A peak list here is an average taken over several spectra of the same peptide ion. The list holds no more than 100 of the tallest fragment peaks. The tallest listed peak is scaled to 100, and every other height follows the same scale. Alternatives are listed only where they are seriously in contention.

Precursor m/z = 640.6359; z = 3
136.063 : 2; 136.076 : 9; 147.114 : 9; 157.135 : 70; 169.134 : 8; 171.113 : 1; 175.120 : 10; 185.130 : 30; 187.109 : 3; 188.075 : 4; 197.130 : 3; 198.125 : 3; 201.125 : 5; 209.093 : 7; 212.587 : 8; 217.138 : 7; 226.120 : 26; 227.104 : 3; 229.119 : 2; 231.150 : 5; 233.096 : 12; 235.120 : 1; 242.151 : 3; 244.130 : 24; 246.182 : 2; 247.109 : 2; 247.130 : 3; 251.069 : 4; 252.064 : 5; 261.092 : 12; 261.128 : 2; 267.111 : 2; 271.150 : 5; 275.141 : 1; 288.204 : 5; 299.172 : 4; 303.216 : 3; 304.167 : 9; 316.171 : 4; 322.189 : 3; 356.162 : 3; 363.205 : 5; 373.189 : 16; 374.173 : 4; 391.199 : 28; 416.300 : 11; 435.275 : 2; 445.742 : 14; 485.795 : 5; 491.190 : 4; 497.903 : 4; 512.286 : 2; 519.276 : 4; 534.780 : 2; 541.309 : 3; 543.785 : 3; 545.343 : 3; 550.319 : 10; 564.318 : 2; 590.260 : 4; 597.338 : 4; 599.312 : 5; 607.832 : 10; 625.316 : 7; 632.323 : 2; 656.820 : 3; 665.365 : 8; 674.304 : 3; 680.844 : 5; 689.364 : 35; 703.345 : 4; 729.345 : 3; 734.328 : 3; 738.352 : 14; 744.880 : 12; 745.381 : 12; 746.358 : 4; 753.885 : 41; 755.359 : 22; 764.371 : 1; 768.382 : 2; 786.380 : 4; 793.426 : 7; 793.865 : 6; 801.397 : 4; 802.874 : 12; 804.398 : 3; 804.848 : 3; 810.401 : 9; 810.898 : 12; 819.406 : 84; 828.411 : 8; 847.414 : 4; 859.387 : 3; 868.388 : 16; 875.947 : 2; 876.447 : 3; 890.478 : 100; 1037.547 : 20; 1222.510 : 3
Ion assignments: y1 +K (147.114) | y2 +R (303.216) | y3 +L (416.300) | y4 +E (545.343) | y8++ (534.780) | y9++ +E (599.312) | y10++ +D (656.820) | y11++ +Y (738.352) | y12++ +E (802.874) | y13++ +M (868.388) | b2 +AL (185.130) | b3 +M (316.171) | y8-H3PO4++ (485.795) | y9-H3PO4++ (550.319) | y10-H3PO4++ (607.832) | y11-H3PO4++ (689.364) | y11-H2O++ (729.345) | y12-H3PO4++ (753.885) | y12-H2O++ (793.865) | y13-H3PO4++ (819.406) | y13-H2O++ (859.387) | y14-H3PO4++ (875.947) | a2 (157.135) | SL internal (201.125) | ME-CO internal (233.096) | ME internal (261.092) | LME-H2O internal (356.162) | LME internal (374.173) | Y immonium (136.076) | y14-H3PO4++ isotope (876.447)
Assignment: ALMEYDESLRS[Phospho]ELRK (tentative); alternatively ALMEYDES[Phospho]LRSELRK (tentative)
The site of the modification is ambiguous.
Species: Escherichia coli

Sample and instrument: Organism(s): Escherichia coli. The method of fragmentation was HCD.